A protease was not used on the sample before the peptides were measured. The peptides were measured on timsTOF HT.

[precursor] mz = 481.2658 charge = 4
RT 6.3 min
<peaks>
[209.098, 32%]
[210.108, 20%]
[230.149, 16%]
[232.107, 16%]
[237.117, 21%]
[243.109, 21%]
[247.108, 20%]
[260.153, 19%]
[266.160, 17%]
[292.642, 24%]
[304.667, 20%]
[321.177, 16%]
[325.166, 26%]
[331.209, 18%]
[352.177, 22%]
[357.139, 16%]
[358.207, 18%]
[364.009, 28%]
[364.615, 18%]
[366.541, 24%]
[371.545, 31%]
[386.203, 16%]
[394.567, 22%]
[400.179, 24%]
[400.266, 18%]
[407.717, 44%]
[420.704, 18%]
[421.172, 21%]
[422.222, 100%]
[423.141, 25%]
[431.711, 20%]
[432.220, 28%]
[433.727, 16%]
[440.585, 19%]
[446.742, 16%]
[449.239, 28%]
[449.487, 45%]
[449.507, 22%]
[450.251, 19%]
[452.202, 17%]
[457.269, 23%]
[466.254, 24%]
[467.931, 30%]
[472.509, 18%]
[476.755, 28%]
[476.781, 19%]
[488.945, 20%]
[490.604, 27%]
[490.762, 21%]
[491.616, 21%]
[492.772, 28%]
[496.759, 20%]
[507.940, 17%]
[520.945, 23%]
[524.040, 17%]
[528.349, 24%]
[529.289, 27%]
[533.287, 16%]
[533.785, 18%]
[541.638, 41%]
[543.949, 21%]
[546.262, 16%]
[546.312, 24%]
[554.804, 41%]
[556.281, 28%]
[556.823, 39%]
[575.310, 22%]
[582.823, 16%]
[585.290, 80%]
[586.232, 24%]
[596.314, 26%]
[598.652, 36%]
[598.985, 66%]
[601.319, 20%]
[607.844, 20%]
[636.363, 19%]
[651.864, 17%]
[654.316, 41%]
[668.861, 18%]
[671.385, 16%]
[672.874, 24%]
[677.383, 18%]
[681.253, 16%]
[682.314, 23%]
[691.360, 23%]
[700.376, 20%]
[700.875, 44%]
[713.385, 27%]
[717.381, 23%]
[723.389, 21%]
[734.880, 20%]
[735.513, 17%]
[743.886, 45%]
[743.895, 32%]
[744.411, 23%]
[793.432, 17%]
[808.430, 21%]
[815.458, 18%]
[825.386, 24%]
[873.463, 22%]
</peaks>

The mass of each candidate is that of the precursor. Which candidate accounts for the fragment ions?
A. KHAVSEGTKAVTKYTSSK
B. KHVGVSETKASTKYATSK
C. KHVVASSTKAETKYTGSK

A, KHAVSEGTKAVTKYTSSK. Matched fragment ions of the b and y series: 15 for A, 3 for B and 2 for C.

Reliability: 0.99
What each peak is: 266.160: b2, 321.177: y3, 358.207: int(GTKA), 371.545: y10^3, 407.717: y7^2, 422.222: y4, 449.239: y17^4, 449.487: y17^4 isotope, 476.755: parent-18^4, 492.772: y9^2, 496.759: b10-17^2, 529.289: y15^3, 554.804: b11^2, 556.823: y10^2, 585.290: y5, 598.652: y17^3, 598.985: y17^3 isotope, 691.360: b7-18, 700.376: y13^2, 713.385: y6, 734.880: y14-18^2, 743.895: y14^2, 793.432: y15^2